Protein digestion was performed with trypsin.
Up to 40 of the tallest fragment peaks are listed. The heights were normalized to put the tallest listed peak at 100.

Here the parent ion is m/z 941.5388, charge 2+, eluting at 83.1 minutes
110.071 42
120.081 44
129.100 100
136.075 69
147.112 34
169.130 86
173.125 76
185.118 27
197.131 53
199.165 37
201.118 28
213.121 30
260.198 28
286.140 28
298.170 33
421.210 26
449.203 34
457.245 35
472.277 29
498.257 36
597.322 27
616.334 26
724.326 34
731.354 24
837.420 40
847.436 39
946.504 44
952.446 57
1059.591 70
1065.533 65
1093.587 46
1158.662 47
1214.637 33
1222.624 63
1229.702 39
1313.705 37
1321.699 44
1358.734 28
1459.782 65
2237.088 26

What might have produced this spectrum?
1. LIPVTEAVLVNYIYFK (high, 99%)

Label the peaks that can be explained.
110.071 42 ?
120.081 44 F immonium
129.100 100 ?
136.075 69 Y immonium
147.112 34 y1
169.130 86 ?
173.125 76 ?
185.118 27 ?
197.131 53 ?
199.165 37 ?
201.118 28 ?
213.121 30 ?
260.198 28 ?
286.140 28 ?
298.170 33 ?
421.210 26 ?
449.203 34 ?
457.245 35 y3
472.277 29 ?
498.257 36 internal PVTEA
597.322 27 internal PVTEAV
616.334 26 ?
724.326 34 ?
731.354 24 ?
837.420 40 ?
847.436 39 y6
946.504 44 y7
952.446 57 ?
1059.591 70 y8
1065.533 65 ?
1093.587 46 ?
1158.662 47 y9
1214.637 33 ?
1222.624 63 ?
1229.702 39 y10
1313.705 37 ?
1321.699 44 ?
1358.734 28 y11
1459.782 65 y12
2237.088 26 ?

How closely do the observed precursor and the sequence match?
Expected m/z 941.5399; deviation -1.1 ppm.

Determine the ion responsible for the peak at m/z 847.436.
The signal at m/z 847.436 corresponds to y6, namely the last 6 residues (NYIYFK), charge 1+.

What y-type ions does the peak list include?
y1, y3, y6, y7, y8, y9, y10, y11 and y12.

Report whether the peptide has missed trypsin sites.
The peptide contains none.